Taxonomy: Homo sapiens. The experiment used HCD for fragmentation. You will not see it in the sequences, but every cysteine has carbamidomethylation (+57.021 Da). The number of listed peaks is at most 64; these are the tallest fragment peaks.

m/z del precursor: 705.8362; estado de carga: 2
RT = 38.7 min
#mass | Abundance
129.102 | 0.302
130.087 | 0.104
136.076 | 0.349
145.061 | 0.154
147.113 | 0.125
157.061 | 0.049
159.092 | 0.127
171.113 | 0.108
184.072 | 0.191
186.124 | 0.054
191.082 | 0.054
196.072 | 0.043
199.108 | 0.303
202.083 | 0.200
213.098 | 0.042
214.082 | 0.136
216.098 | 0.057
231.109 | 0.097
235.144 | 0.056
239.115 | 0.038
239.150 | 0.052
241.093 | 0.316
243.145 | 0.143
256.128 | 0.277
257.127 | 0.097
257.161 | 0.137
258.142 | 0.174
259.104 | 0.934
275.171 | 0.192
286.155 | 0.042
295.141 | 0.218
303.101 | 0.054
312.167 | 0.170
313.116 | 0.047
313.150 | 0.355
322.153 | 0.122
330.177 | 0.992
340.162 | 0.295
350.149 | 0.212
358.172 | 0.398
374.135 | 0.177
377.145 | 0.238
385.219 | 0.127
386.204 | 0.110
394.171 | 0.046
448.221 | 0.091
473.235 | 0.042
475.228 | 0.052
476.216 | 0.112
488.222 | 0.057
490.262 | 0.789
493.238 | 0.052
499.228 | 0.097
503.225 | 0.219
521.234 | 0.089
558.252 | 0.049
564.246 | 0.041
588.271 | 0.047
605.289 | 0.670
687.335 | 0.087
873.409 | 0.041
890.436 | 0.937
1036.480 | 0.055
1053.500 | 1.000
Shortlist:
- SGGGVYWVDSQQK (prob. 99%)
Calculated monoisotopic mass: 1409.6575 Da; Mass error: +0.2 ppm; Cleavages seen: 9 of 12; Protein match: Exosome complex component RRP40 (EXOSC3, Q9NQT5); Taxon: Homo sapiens; Neutral mass: 1409.658 Da
Interpreted peaks: 129.102 = y1-H2O; 130.087 = y1-NH3; 136.076 = immonium Y; 145.061 = b2; 147.113 = y1; 159.092 = immonium W; 184.072 = b3-H2O; 202.083 = b3; 216.098 = int SQ; 231.109 = a4; 241.093 = b4-H2O; 257.127 = int QQ; 257.161 = y2-H2O; 258.142 = y2-NH3; 259.104 = b4; 275.171 = y2; 286.155 = int WV; 322.153 = int YW-CO; 330.177 = a5; 340.162 = b5-H2O; 350.149 = int YW; 358.172 = b5; 385.219 = y3-H2O; 386.204 = y3-NH3; 473.235 = y4-NH3; 490.262 = y4; 493.238 = a6; 503.225 = b6-H2O; 521.234 = b6; 564.246 = int YWVD; 605.289 = y5; 687.335 = y6-NH3; 873.409 = y7-NH3; 890.436 = y7; 1036.480 = y8-NH3; 1053.500 = y8